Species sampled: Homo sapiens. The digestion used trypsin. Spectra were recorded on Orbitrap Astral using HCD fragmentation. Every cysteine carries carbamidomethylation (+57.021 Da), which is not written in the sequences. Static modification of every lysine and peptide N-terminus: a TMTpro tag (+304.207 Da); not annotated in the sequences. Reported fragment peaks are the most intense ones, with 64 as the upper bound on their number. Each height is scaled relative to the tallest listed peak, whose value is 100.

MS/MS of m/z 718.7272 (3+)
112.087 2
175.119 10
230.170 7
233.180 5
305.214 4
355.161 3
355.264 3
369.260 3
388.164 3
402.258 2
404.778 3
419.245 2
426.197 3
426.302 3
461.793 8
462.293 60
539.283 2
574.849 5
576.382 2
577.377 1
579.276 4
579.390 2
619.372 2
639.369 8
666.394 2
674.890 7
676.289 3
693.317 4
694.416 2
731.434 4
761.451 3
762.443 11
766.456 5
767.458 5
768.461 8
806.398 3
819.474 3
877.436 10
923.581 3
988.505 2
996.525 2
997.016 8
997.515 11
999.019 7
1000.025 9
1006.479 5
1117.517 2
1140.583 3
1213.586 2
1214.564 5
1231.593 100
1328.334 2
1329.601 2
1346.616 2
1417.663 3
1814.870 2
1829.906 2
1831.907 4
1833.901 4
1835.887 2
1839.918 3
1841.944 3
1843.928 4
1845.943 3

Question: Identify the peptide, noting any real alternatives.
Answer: KADPQEAINCLMR
Estimated confidence: 99%

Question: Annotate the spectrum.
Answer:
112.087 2 Imm-R-NH3
175.119 10 y1
230.170 7 ?
233.180 5 ?
305.214 4 tag ion
355.161 3 internal PQE
355.264 3 ?
369.260 3 b1++
388.164 3 internal INC
402.258 2 ?
404.778 3 b2++
419.245 2 y3
426.197 3 internal PQEA
426.302 3 ?
461.793 8 ?
462.293 60 b3++
539.283 2 internal PQEAI
574.849 5 b5++
576.382 2 ?
577.377 1 ?
579.276 4 y4
579.390 2 ?
619.372 2 ?
639.369 8 b6++
666.394 2 ?
674.890 7 b7++
676.289 3 y5-NH3
693.317 4 y5
694.416 2 ?
731.434 4 b8++
761.451 3 ?
762.443 11 ?
766.456 5 ?
767.458 5 ?
768.461 8 ?
806.398 3 y6
819.474 3 ?
877.436 10 y7
923.581 3 b3
988.505 2 ?
996.525 2 ?
997.016 8 ?
997.515 11 ?
999.019 7 ?
1000.025 9 ?
1006.479 5 y8
1117.517 2 y9-NH3
1140.583 3 ?
1213.586 2 y10-H2O
1214.564 5 y10-NH3
1231.593 100 y10
1328.334 2 ?
1329.601 2 y11-NH3
1346.616 2 y11
1417.663 3 y12
1814.870 2 ?
1829.906 2 ?
1831.907 4 ?
1833.901 4 ?
1835.887 2 ?
1839.918 3 ?
1841.944 3 ?
1843.928 4 ?
1845.943 3 ?